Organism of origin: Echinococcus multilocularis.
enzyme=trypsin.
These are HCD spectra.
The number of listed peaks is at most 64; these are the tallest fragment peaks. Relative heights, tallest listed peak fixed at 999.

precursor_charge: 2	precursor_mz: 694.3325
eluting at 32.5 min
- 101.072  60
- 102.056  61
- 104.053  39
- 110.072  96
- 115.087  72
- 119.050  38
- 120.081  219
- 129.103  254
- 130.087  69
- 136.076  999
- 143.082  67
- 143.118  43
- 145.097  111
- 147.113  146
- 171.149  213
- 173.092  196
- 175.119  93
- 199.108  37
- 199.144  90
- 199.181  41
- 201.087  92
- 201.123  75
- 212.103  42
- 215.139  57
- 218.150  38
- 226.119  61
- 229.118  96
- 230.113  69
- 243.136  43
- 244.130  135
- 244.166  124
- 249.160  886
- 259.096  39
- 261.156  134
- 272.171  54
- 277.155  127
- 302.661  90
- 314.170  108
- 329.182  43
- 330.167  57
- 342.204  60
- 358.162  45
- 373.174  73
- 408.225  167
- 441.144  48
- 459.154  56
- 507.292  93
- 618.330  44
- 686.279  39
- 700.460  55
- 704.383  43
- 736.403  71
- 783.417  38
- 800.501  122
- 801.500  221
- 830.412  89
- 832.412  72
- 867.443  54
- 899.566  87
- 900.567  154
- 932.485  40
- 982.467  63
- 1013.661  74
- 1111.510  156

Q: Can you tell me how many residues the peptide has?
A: Residue count: 11.

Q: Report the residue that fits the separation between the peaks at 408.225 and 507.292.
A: Between the peaks lies a gap of 99.067, matching valine (V), for which the residue mass is 99.068.

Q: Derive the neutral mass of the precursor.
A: 1386.650 Da, found by subtracting 1.00728 from the m/z and multiplying the difference by 2.

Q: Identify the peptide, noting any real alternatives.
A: YIEDMTQVFNK [99%]

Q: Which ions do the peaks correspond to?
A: 101.072 -> immonium Q | 102.056 -> immonium E | 104.053 -> immonium M | 120.081 -> immonium F | 129.103 -> y1-H2O | 130.087 -> y1-NH3 | 136.076 -> immonium Y | 147.113 -> y1 | 212.103 -> int TQ-H2O | 215.139 -> int IE-CO | 230.113 -> int TQ | 243.136 -> int IE | 244.130 -> y2-NH3 | 249.160 -> a2 | 261.156 -> y2 | 277.155 -> b2 | 329.182 -> int TQV | 358.162 -> int IED | 408.225 -> y3 | 507.292 -> y4 | 618.330 -> y5-NH3 | 736.403 -> y6 | 867.443 -> y7 | 982.467 -> y8 | 1111.510 -> y9

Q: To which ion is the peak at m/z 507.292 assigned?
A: The peak at m/z 507.292 is the ion y4, which here means the last 4 residues (VFNK), charge 1+.

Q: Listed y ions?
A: y1, y2, y3, y4, y6, y7, y8 and y9.